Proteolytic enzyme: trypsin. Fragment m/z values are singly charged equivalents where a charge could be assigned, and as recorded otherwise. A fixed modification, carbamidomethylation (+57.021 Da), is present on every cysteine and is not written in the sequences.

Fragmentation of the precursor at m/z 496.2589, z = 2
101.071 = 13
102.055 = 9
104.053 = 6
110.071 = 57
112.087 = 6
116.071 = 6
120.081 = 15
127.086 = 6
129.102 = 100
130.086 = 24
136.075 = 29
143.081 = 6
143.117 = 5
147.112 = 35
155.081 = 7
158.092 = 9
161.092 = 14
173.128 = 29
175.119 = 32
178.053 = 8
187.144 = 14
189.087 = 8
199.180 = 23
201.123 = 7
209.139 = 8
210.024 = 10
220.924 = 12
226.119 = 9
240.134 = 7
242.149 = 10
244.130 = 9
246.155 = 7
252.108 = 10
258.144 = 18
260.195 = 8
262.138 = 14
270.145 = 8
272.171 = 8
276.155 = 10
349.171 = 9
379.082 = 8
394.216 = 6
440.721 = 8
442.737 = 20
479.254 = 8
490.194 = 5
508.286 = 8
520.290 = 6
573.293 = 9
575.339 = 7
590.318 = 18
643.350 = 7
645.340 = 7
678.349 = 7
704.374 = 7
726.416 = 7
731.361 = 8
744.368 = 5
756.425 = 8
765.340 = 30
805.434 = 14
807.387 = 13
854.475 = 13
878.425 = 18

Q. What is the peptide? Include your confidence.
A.
* LLDKMDEK: secure

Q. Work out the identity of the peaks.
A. y1-H2O+ at 129.10; y1+ at 147.11; y6+ at 765.34; y1-NH3+ at 130.09; a2+ at 199.18; y2-H2O+ at 258.14; y7+ at 878.43; y2+ at 276.16; Imm-E at 102.06; Imm-M at 104.05

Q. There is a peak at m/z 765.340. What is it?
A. m/z 765.340 is due to y6+, that is, the last 6 residues (DKMDEK), charge 1+.